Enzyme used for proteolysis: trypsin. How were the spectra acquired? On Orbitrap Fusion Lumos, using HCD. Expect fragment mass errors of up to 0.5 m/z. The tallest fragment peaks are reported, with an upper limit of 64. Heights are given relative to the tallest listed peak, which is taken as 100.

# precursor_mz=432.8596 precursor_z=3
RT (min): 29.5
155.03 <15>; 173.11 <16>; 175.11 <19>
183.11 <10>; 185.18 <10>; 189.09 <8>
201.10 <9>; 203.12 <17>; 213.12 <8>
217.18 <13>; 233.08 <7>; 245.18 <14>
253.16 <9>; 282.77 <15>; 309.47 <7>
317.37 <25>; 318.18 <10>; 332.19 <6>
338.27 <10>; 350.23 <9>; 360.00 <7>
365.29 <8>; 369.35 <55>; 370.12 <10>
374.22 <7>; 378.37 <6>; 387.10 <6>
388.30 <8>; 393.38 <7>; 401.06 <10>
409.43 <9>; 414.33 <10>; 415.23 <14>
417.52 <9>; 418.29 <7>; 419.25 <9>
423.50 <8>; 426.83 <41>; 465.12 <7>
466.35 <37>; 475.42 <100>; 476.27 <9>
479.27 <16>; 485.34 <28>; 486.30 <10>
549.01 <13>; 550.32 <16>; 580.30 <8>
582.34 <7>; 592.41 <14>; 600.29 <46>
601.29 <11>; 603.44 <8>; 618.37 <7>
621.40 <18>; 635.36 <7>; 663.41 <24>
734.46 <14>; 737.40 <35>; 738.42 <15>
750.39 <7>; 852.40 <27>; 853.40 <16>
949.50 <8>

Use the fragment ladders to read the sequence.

Charge 3+ and m/z 432.8596 put the neutral mass of the precursor at 1295.557 Da.

Start at 19.018 (water plus a proton) and follow the y series from the C-terminus:
y1 175.11: +156.09 = R
y2 338.27: +163.16 = Y
y3 485.34: +147.07 = F
y4 600.29: +114.95 = D
y5 737.40: +137.11 = H
y6 852.40: +115.00 = D
y7 949.50: +97.10 = P
Step from the final y ion to the whole peptide (MH+): 347.06 = a gap that this step does not resolve

Together the steps give {347.06}PDHDFYR, with each open stretch written as its mass.

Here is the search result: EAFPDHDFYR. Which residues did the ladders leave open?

- EAF: calculated 347.148, observed 347.06
Peptide mass: 1295.557 Da (calculated).

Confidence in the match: near certain
Annotated peaks: 173.11 = a(2)+; 175.11 = y(1)+; 183.11 = b(2)-H2O+; 201.10 = b(2)+; 338.27 = y(2)+; 369.35 = y(5)++; 426.83 = y(6)++; 466.35 = y(7)-H2O++; 475.42 = y(7)++; 485.34 = y(3)+; 486.30 = y(3)+ M+1; 549.01 = y(8)++; 582.34 = y(4)-H2O+; 600.29 = y(4)+; 601.29 = y(4)+ M+1; 737.40 = y(5)+; 738.42 = y(5)+ M+1; 852.40 = y(6)+; 853.40 = y(6)+ M+1; 949.50 = y(7)+